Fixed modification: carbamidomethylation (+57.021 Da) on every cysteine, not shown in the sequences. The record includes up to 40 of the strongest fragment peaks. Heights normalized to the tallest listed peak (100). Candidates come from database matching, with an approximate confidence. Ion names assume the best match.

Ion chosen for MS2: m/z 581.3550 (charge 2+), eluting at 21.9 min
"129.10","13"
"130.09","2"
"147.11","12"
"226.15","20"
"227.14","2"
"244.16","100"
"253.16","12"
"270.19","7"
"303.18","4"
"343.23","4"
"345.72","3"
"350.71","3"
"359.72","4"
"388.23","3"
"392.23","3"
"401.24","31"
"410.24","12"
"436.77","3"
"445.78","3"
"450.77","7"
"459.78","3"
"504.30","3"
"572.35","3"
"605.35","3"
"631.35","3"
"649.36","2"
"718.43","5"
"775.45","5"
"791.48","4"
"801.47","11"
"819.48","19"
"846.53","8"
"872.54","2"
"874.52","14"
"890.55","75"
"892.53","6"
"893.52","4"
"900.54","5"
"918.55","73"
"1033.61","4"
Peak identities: [(147.11, "y1"), (244.16, "y2"), (343.23, "y3"), (270.19, "b2"), (504.30, "b4"), (605.35, "b5"), (303.18, "b5(2+)"), (718.43, "b6"), (359.72, "b6(2+)"), (819.48, "b7"), (410.24, "b7(2+)"), (918.55, "b8"), (459.78, "b8(2+)"), (129.10, "y1-H2O"), (130.09, "y1-NH3"), (226.15, "y2-H2O"), (227.14, "y2-NH3"), (253.16, "b2-NH3"), (350.71, "b6-H2O(2+)"), (801.47, "b7-H2O"), (401.24, "b7-H2O(2+)"), (900.54, "b8-H2O"), (450.77, "b8-H2O(2+)"), (791.48, "a7"), (890.55, "a8"), (572.35, "precursor-H2O(2+)"), (649.36, "int PHTLTV")]
Candidate sequences:
* LRPHTLTVPK - 99%
Modified residues: none
Calculated mass: 1160.7030 Da
Intensity explained: 88%
Cleavages seen: 7 of 9
Source protein: Nucleotidyl transferase (Fjoh_1064, A5FL23)
Residues: 14-23
Stretches of unproven order: L1-R2, P3-H4

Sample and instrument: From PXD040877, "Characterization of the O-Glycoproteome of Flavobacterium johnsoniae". The sample material stems from Flavobacterium johnsoniae UW101. Sample details: strain: UW101; material: soluble fraction; extract: SDS-PAGE gel bands, trypsin digest. Digestion enzyme: trypsin. The instrument used was Orbitrap Fusion Lumos.